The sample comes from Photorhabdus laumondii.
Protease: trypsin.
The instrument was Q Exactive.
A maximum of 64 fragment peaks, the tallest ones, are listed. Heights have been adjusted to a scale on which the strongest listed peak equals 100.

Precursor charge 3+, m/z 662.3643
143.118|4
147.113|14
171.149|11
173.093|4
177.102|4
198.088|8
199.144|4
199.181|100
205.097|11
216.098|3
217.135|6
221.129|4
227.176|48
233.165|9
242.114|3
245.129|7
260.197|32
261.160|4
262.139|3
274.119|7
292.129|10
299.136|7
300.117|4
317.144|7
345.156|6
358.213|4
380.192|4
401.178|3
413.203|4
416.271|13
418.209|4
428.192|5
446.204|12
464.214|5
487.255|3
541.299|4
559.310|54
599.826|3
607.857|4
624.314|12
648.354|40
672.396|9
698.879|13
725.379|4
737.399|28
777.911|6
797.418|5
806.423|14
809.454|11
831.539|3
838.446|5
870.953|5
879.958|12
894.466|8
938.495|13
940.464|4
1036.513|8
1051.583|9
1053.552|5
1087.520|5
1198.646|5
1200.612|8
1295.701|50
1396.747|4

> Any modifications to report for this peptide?
None.

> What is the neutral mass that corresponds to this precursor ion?
1984.071 Da [(m/z − 1.00728) × 3].

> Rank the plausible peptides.
LLFGSATPFIEHIPSDLK - confident

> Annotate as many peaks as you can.
147.113 y1 | 260.197 y2 | 559.310 y5 | 672.396 y6 | 809.454 y7 | 938.495 y8 | 1051.583 y9 | 1198.646 y10 | 599.826 y10 2+ | 1295.701 y11 | 648.354 y11 2+ | 1396.747 y12 | 698.879 y12 2+ | 777.911 y14 2+ | 806.423 y15 2+ | 879.958 y16 2+ | 227.176 b2 | 541.299 y5-H2O | 797.418 y15-H2O 2+ | 870.953 y16-H2O 2+ | 199.181 a2 | 173.093 int. AT | 177.102 int. FG-CO | 198.088 int. GSA-H2O | 205.097 int. FG | 216.098 int. GSA | 217.135 int. PF-CO | 233.165 int. LF-CO | 245.129 int. PF | 261.160 int. LF | 274.119 int. FGS-H2O | 292.129 int. FGS | 300.117 int. PSD | 317.144 int. GSAT | 358.213 int. PFI | 380.192 int. IEH | 413.203 int. IPSD | 487.255 int. PFIE | 624.314 int. PFIEH | 737.399 int. PFIEHI

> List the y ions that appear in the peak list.
y1, y2, y5, y6, y7, y8, y9, y10, y11, y12, y14, y15 and y16.

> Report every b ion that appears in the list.
b2.